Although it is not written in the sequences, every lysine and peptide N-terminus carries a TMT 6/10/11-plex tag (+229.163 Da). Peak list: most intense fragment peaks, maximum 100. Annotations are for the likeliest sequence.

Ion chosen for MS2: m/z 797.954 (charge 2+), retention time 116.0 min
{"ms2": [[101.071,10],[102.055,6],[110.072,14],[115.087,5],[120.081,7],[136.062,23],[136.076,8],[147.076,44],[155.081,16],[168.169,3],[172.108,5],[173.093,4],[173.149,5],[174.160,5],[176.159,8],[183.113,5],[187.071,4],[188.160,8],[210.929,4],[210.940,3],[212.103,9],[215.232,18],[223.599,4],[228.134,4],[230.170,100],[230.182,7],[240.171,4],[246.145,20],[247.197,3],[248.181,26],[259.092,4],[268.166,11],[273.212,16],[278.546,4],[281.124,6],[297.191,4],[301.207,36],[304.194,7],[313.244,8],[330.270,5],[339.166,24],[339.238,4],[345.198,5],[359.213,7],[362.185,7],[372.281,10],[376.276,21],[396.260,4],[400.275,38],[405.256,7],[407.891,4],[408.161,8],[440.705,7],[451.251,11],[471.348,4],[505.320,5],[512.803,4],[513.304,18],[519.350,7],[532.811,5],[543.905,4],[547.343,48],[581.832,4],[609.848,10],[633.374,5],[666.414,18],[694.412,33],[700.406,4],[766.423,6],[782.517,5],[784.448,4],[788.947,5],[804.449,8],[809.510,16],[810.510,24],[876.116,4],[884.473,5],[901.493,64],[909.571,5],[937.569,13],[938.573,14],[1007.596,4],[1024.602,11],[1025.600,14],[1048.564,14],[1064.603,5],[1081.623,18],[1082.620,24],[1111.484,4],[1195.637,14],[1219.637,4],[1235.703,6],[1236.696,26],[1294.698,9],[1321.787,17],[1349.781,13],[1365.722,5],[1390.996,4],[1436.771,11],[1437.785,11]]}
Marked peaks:
  101.071 immonium Q
  102.055 immonium E
  120.081 immonium F
  230.170 cleaved tag
  273.212 a1
  301.207 b1
  372.281 a2
  376.276 y1
  400.275 b2
  451.251 y6++
  505.320 y2
  519.350 a3
  547.343 b3
  633.374 y3
  666.414 a4
  694.412 b4
  788.947 prec-H2O++
  804.449 y5
  884.473 y6-NH3
  901.493 y6
  1048.564 y7
  1195.637 y8
  1219.637 b9
  1294.698 y9
What it could be:
#1 AVFFPGNQEK: 0.99
Formula: C69[13C]8H117N15[15N]2O19; Calculated monoisotopic mass: 1593.8921 Da; Bond coverage: 8 of 9; Protein match: Transmembrane glycoprotein NMB (GPNMB, Q14956); Protein's organism: Homo sapiens; Observed mass: 1593.893 Da; Order taken from the database: G6-N7

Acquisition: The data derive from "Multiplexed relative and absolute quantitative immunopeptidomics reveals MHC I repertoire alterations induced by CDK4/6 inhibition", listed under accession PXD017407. The sample was sourced from Homo sapiens. Sample conditions: strain: IPC-298; material: cultured cells; extract: MHC class I immunoprecipitated peptides. The digest was prepared with trypsin. How were the spectra acquired? On Q Exactive HF, using HCD.